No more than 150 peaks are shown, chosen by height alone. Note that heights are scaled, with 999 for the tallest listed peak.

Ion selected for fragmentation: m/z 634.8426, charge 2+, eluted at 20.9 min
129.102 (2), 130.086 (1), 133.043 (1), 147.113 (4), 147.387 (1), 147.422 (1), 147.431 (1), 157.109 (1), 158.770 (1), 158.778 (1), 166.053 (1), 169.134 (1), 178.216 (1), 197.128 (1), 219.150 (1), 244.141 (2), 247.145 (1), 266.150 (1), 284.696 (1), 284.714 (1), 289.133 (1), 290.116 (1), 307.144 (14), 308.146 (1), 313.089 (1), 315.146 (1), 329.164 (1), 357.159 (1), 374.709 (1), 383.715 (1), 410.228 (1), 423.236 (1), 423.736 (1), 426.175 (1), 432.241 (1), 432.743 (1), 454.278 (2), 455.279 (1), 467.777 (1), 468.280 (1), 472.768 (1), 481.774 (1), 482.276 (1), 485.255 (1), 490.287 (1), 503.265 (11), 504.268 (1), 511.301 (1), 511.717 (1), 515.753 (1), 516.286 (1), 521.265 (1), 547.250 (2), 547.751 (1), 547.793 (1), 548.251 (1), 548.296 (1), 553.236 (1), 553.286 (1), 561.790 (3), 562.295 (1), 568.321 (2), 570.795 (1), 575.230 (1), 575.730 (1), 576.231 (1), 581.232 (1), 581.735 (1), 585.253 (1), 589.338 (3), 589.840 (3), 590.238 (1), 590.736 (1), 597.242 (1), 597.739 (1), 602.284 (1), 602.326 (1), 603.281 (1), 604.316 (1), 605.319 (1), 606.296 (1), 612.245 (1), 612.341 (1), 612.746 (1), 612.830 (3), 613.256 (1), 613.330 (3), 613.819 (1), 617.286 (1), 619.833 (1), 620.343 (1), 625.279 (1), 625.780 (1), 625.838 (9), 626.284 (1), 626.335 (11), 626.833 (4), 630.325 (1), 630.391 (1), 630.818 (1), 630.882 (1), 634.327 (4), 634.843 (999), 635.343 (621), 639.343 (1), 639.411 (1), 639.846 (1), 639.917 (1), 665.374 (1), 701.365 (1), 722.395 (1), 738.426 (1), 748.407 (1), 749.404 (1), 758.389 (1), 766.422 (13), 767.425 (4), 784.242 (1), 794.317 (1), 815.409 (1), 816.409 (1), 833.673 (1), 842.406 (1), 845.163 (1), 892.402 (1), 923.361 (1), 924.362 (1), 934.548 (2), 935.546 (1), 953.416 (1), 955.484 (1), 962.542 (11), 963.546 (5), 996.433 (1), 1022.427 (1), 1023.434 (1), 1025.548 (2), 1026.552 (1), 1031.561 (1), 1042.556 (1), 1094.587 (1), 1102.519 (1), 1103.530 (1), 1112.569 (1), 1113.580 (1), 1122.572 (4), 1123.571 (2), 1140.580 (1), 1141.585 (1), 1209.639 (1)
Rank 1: RSPLGGPTPVC[+57.0215]K (prob. 0.99)
Mods: carbamidomethylation on C11 | Mass error: -0.0 ppm | Bond coverage: 10 of 11
Assigned peaks:
* 147.113 = y(1)+
* 307.144 = y(2)+
* 503.265 = y(4)+
* 604.316 = y(5)+
* 701.365 = y(6)+
* 758.389 = y(7)+
* 815.409 = y(8)+
* 1025.548 = y(10)+
* 1112.569 = y(11)+
* 244.141 = b(2)+
* 454.278 = b(4)+
* 511.301 = b(5)+
* 568.321 = b(6)+
* 665.374 = b(7)+
* 766.422 = b(8)+
* 383.715 = b(8)++
* 432.241 = b(9)++
* 962.542 = b(10)+
* 481.774 = b(10)++
* 1122.572 = b(11)+
* 561.790 = b(11)++
* 129.102 = y(1)-H2O+
* 130.086 = y(1)-NH3+
* 289.133 = y(2)-H2O+
* 290.116 = y(2)-NH3+
* 485.255 = y(4)-H2O+
* 748.407 = b(8)-H2O+
* 374.709 = b(8)-H2O++
* 423.236 = b(9)-H2O++
* 472.768 = b(10)-H2O++
* 738.426 = a(8)+
* 934.548 = a(10)+
* 625.838 = prec-H2O++
* 626.335 = prec-NH3++
* 634.843 = prec++
* 169.134 = internal PV-CO
* 197.128 = internal PV
* 357.159 = internal PVC[+57.0215]
* 133.043 = Imm-C(cam)
* 308.146 = y(2)+ 13C
* 423.736 = b(9)-H2O++ 13C
* 432.743 = b(9)++ 13C
* 455.279 = b(4)+ 13C
* 482.276 = b(10)++ 13C
* 504.268 = y(4)+ 13C
* 562.295 = b(11)++ 13C
* 626.833 = prec-NH3++ 13C
* 635.343 = prec++ 13C
* 749.404 = b(8)-H2O+ 13C
* 767.425 = b(8)+ 13C
* 816.409 = y(8)+ 13C
* 935.546 = a(10)+ 13C
* 963.546 = b(10)+ 13C
* 1026.552 = y(10)+ 13C
* 1113.580 = y(11)+ 13C
* 1123.571 = b(11)+ 13C

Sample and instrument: Note that fragmentation was by HCD. Material: synthetic peptides.